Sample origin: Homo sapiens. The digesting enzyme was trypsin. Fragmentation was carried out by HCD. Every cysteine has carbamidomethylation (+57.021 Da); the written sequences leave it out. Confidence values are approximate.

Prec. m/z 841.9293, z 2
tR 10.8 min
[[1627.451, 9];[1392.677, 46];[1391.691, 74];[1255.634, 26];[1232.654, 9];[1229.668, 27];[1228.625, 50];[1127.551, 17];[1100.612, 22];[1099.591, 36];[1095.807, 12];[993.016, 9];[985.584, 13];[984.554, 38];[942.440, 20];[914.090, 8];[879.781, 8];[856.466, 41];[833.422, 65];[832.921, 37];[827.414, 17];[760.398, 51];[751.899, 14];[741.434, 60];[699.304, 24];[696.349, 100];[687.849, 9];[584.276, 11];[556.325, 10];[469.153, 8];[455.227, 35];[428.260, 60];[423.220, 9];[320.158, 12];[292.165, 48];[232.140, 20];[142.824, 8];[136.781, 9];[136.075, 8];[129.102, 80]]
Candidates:
1. YKYEDKN(deam)GKQPVGR: 0.99
From protein: Aldo-keto reductase family 7 member A3 (AKR7A3, O95154) | Residues: 209-222 | Order not shown by the fragments: G8-K9, P11-V12, G13-R14
Peak labels:
232.140 → y2
428.260 → y4
556.325 → y5
741.434 → y7
856.466 → y8
984.554 → y9
1099.591 → y10
1228.625 → y11
1391.691 → y12
696.349 → y12²⁺
760.398 → y13²⁺
292.165 → b2
455.227 → b3
584.276 → b4
699.304 → b5
1127.551 → b9
687.849 → y12-NH3²⁺
832.921 → parent-H2O²⁺
833.422 → parent-NH3²⁺
136.075 → imm. Y